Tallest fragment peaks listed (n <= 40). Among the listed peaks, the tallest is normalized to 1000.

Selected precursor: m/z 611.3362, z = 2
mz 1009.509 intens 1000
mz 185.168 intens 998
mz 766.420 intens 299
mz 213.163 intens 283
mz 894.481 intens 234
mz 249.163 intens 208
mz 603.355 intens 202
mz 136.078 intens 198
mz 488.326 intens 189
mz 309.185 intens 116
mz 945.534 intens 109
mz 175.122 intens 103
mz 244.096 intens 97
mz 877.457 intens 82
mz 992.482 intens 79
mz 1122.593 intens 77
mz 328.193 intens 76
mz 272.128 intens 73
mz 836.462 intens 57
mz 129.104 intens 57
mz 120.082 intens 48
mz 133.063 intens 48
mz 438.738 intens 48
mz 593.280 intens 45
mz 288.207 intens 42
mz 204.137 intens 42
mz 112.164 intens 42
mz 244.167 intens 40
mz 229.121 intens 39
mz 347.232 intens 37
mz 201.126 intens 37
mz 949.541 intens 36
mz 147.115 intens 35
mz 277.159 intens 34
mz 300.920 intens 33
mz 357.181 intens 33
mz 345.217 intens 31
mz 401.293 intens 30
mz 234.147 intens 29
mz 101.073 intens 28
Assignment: VIDQYDSLLR (near certain, 99%)
Chemical formula: C54H88N14O18; Monoisotopic mass: 1220.6401 Da; Error: +14.5 ppm; Explained intensity: 79%; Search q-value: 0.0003; Taxon: Brochothrix thermosphacta; Observed mass: 1220.658 Da; Residues the ladder does not order: none
Peak labels:
- y8, 1009.509
- a2, 185.168
- y6, 766.420
- b2, 213.163
- y7, 894.481
- y5, 603.355
- imm. Y, 136.078
- y4, 488.326
- y1, 175.122
- internal DQ, 244.096
- y7-17, 877.457
- y8-17, 992.482
- y9, 1122.593
- b3, 328.193
- y7-18^2, 438.738
- y2, 288.207
- internal ID, 229.121
- internal SL, 201.126
- internal IDQ, 357.181
- y3, 401.293
- imm. Q, 101.073

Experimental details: Sample conditions: material: bacterial cells; medium: meat simulation medium; time: exponential growth phase. Cleavage enzyme: trypsin. Spectra were recorded on Q Exactive HF-X using HCD fragmentation.